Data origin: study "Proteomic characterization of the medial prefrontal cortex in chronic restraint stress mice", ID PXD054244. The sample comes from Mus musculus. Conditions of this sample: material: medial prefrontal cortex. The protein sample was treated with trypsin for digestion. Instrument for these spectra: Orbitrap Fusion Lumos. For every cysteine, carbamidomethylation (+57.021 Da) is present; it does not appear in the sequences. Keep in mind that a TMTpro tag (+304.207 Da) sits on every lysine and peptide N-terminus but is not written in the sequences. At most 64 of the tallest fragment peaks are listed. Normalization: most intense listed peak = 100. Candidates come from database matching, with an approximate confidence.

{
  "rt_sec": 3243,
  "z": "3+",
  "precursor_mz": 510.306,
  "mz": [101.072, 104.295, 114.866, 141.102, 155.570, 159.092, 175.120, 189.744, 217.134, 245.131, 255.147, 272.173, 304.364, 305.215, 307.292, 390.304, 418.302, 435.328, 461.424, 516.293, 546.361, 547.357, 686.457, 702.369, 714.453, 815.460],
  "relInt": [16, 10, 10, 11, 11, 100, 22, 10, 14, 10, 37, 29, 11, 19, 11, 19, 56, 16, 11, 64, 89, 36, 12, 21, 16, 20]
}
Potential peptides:
  LQPALWPFPR (0.99)
Modified residues: only the fixed ones | Chemical formula: C69[13C]7H114N16[15N]2O15 | Theoretical neutral mass: 1527.8887 Da | Matched intensity: 80% | Source protein: Beta-hexosaminidase subunit beta (Hexb, P20060) | Position in protein: 31-40 | Protein's organism: Mus musculus | Neutral mass: 1527.896 Da | Order not fixed by the main ion series: P3-A4, P7-F8
Marked peaks: 159.092: immonium W | 546.361: b2 | 516.293: y4 | 418.302: b1 | 255.147: y2-NH3 | 272.173: y2 | 175.120: y1 | 702.369: y5 | 815.460: y6 | 305.215: whole tag | 390.304: a1 | 101.072: immonium Q | 714.453: b4 | 217.134: int(PF-CO) | 686.457: a4 | 245.131: int(PF)